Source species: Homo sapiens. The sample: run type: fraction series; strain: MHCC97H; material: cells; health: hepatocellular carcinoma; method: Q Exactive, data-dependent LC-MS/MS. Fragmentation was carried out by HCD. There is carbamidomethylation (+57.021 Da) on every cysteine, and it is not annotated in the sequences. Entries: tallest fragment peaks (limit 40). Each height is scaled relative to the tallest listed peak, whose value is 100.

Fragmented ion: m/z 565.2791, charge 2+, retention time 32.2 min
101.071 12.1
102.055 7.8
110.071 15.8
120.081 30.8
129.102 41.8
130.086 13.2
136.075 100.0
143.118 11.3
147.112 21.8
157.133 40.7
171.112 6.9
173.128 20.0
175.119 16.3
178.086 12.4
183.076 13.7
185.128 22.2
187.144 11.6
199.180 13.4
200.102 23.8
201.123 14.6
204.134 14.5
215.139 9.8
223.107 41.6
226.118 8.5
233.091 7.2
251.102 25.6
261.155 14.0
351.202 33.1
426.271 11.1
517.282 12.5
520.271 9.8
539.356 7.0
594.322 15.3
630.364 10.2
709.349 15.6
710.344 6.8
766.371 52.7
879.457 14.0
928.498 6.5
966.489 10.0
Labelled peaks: 136.075 imm Y; 766.371 y8; 129.102 y1-H2O; 223.107 a2; 351.202 y3; 120.081 imm F; 251.102 b2; 147.112 y1; 173.128 int(SI-CO); 709.349 y7; 594.322 y6; 201.123 int(SI); 204.134 y2; 879.457 y9; 130.086 y1-NH3; 143.118 int(IG-CO); 966.489 y10; 520.271 y5-NH3; 233.091 b2-H2O; 171.112 int(IG)
Peptide matches: {"YSIGN(+0.98)GSVFGK": "99%"}
Monoisotopic mass: 1128.5451 Da
Precursor mass error: -1.3 ppm
Backbone bonds with an ion: 8 of 10
Organism: Homo sapiens
Order taken from the database: G6-V8